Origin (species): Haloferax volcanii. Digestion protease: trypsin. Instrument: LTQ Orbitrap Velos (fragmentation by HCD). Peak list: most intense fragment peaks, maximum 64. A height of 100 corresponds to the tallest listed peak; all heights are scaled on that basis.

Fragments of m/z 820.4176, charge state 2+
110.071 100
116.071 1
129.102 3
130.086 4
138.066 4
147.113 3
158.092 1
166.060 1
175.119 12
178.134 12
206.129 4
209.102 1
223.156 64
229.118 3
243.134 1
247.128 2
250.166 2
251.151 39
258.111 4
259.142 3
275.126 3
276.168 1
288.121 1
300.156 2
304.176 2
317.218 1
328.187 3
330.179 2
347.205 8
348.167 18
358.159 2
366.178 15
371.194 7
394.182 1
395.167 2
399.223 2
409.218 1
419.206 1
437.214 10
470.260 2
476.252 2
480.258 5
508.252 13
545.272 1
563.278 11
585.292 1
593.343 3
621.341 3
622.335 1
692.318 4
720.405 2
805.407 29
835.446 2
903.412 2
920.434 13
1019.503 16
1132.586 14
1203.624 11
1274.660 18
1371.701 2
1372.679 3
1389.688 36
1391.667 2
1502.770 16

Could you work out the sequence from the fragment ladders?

In neutral form, the 2+ precursor at m/z 820.4176 has a mass of 1638.821 Da.

Starting from water plus a proton (19.018), the y series reads from the C-terminus:
y1 175.119: +156.101 = R
y2 276.168: +101.049 = T
y3 347.205: +71.037 = A
y4 476.252: +129.047 = E
y5 563.278: +87.026 = S
y6 692.318: +129.040 = E
y7 805.407: +113.089 = L/I
y8 920.434: +115.027 = D
y9 1019.503: +99.069 = V
y10 1132.586: +113.083 = L/I
y11 1203.624: +71.038 = A
y12 1274.660: +71.036 = A
y13 1389.688: +115.028 = D
y14 1502.770: +113.082 = L/I
Beyond the last y ion, up to the whole peptide (MH+): 137.06 = H

b ions read from the N-terminal end; the starting point is a proton (1.007):
b2 251.151: +250.144 = a gap that fits H + L/I (order open)
b3 366.178: +115.027 = D
b4 437.214: +71.036 = A
b5 508.252: +71.038 = A
b6 621.341: +113.089 = L/I
b7 720.405: +99.064 = V

matched_peptide = HLDAALVDLESEATR; calculated_mass = 1638.821 Da. The masses do not tell L from I, so that choice is not read from the ladders.

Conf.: 99%
What each peak is: 110.071 -> imm H | 158.092 -> y1-NH3 | 175.119 -> y1 | 223.156 -> a2 | 229.118 -> LD internal | 243.134 -> LE internal | 251.151 -> b2 | 258.111 -> DAA internal | 259.142 -> y2-NH3 | 276.168 -> y2 | 288.121 -> SEA internal | 300.156 -> LDA internal | 328.187 -> LVD internal | 330.179 -> y3-NH3 | 347.205 -> y3 | 348.167 -> b3-H2O | 358.159 -> DLE internal | 366.178 -> b3 | 371.194 -> LDAA internal | 399.223 -> ALVD internal | 409.218 -> b8-H2O++ | 419.206 -> b4-H2O | 437.214 -> b4 | 476.252 -> y4 | 480.258 -> a5 | 508.252 -> b5 | 545.272 -> y5-H2O | 563.278 -> y5 | 593.343 -> a6 | 621.341 -> b6 | 692.318 -> y6 | 720.405 -> b7 | 805.407 -> y7 | 903.412 -> y8-NH3 | 920.434 -> y8 | 1019.503 -> y9 | 1132.586 -> y10 | 1203.624 -> y11 | 1274.660 -> y12 | 1389.688 -> y13 | 1502.770 -> y14